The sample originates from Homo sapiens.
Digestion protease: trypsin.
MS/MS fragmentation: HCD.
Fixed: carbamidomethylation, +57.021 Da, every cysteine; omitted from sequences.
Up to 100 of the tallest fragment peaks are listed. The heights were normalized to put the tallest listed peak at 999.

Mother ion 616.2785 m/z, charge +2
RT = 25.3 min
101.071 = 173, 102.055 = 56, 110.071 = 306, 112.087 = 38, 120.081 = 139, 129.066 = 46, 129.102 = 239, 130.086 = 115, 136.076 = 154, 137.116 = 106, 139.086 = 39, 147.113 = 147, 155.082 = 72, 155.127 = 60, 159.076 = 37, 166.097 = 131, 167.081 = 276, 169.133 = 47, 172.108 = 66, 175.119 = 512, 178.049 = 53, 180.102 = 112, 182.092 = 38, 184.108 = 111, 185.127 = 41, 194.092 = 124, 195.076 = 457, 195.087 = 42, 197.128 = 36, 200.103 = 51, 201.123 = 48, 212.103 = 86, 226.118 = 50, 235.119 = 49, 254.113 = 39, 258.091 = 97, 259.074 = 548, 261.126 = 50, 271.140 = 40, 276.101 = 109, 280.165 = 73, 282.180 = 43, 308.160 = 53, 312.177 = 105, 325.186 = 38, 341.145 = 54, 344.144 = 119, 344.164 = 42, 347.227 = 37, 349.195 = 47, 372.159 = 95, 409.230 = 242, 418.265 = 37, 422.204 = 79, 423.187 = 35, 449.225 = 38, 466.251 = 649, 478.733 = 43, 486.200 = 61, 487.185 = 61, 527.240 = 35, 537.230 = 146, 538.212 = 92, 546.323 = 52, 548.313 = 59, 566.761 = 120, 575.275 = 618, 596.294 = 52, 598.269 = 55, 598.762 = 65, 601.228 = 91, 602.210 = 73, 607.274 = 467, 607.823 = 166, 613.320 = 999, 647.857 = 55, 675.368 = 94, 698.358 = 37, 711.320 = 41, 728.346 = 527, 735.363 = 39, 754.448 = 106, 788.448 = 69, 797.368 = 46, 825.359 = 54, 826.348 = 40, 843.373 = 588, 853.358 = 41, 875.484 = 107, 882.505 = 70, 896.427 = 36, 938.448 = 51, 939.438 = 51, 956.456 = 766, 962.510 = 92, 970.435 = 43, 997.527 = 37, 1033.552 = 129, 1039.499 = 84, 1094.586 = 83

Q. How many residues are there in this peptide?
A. It has 10 residues.

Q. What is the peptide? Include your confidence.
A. QM(ox)LDDFGPHR
How sure: 99%

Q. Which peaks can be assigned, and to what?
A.
y5 613.320
y8 956.456
y4 466.251
y7 843.373
b2-NH3 259.074
y6 728.346
y1 175.119
precursor-H2O++ 607.274
imm. H 110.071
y3 409.230
a1 101.071
imm. F 120.081
internal LDD 344.144
b2 276.101
y2 312.177
b2-H2O 258.091
b3-NH3 372.159
b5-H2O 601.228
b2-CH4SO 212.103
y9-CH4SO 1039.499
b5-NH3 602.210
internal GP 155.082
b4-H2O 486.200
b4-NH3 487.185
y7-H2O 825.359
y5-NH3 596.294
y8-NH3 939.438
y8-H2O 938.448
internal M(ox)L 261.126
internal PH 235.119
y8++ 478.733
y6-NH3 711.320
y7-NH3 826.348
y4-NH3 449.225
imm. R-NH3 112.087
b3-CH4SO 325.186

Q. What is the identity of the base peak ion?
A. The ion observed at m/z 613.320 is y5. It represents the last 5 residues (FGPHR), charge 1+.

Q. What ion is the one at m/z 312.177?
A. The ion y2 gives the peak at m/z 312.177; it corresponds to the last 2 residues (HR), charge 1+.

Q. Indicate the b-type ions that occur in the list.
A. b2.

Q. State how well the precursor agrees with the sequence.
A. The mass error is -2.2 ppm, as the calculated m/z is 616.2799.